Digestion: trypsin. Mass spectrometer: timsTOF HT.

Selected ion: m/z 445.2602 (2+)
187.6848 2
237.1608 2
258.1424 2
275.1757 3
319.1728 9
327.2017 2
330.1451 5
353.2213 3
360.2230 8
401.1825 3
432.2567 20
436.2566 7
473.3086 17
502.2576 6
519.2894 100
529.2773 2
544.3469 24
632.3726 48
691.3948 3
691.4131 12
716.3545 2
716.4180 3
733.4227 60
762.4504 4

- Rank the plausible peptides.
  GVTISLGSR
ID confidence: firm
Not ruled out: none found

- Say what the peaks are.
  258.1424 = b3, 319.1728 = y3, 353.2213 = b4-H2O, 432.2567 = y4, 436.2566 = prec-H2O++, 502.2576 = y5-NH3, 519.2894 = y5, 632.3726 = y6, 733.4227 = y7

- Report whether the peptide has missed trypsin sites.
  None present.

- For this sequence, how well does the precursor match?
  The m/z should be 445.2587 in theory, so the error is +3.3 ppm.

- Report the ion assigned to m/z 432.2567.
  The ion observed at m/z 432.2567 is y4. It represents the last 4 residues (LGSR), charge 1+.